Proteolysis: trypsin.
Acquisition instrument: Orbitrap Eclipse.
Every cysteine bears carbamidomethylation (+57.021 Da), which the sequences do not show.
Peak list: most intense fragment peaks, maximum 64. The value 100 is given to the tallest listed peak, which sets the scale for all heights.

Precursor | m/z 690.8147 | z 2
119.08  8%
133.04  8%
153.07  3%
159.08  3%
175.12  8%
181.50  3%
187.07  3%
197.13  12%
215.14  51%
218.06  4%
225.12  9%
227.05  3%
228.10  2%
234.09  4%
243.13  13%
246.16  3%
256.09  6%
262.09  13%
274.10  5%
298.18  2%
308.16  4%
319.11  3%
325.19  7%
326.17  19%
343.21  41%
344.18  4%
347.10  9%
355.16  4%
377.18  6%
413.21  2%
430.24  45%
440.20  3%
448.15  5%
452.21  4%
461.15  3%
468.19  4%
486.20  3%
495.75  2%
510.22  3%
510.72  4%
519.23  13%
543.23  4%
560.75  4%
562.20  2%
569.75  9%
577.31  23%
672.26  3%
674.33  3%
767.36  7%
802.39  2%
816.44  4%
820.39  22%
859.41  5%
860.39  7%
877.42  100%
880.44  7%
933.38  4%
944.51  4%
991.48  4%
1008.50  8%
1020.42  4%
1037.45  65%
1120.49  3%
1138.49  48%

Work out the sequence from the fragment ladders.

The precursor m/z of 690.8147 at charge 2+ translates to a neutral mass of 1379.615 Da.

y series, read from the C-terminus, beginning at water plus a proton (19.018):
y1 175.12: +156.10 = R
y2 246.16: +71.04 = A
y3 343.21: +97.05 = P
y4 430.24: +87.03 = S
y5 577.31: +147.07 = F
y7 820.39: +243.08 = possibly D + Q, or E + N
y8 877.42: +57.03 = G
y9 1037.45: +160.03 = C(+57.02)
y10 1138.49: +101.04 = T
Step from the last y ion to MH+: 242.13 = possibly E + L/I, or K + N

b series | from N-terminus | start H+ (1.007):
b2 243.13: +242.12 = possibly E + L/I, or K + N
b3 344.18: +101.05 = T

Combined: <242.12>TCG<243.08>FSPAR. These steps give only the mass of each gap.

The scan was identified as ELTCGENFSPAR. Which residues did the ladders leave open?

242.12 = EL (calculated 242.127)
243.08 = EN (calculated 243.086)
Whole peptide: calculated 1379.614 Da, measured 1379.615.

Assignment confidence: 0.99
Ion assignments: 133.04 (imm(C(cam))), 175.12 (y1), 215.14 (a2), 218.06 (internal CG), 225.12 (b2-H2O), 234.09 (internal TC-CO), 243.13 (b2), 246.16 (y2), 262.09 (internal TC), 319.11 (internal TCG), 326.17 (b3-H2O), 343.21 (y3), 344.18 (b3), 347.10 (internal CGE), 413.21 (y4-NH3), 430.24 (y4), 448.15 (internal TCGE), 461.15 (internal CGEN), 486.20 (b4-H2O), 510.22 (y9-H2O 2+), 510.72 (y9-NH3 2+), 519.23 (y9 2+), 543.23 (b5-H2O), 560.75 (y10-H2O 2+), 569.75 (y10 2+), 577.31 (y5), 672.26 (b6-H2O), 674.33 (y6-NH3), 802.39 (y7-H2O), 820.39 (y7), 859.41 (y8-H2O), 860.39 (y8-NH3), 877.42 (y8), 933.38 (b8-H2O), 1037.45 (y9), 1120.49 (y10-H2O), 1138.49 (y10)
Another precursor seems to contribute: DASVQIEM[Oxidation]ASSVK, 2+, precursor 690.84. Ions: 187.07 (b2), 274.10 (b3), 767.36 (y7), 880.44 (y8), 1008.50 (y9)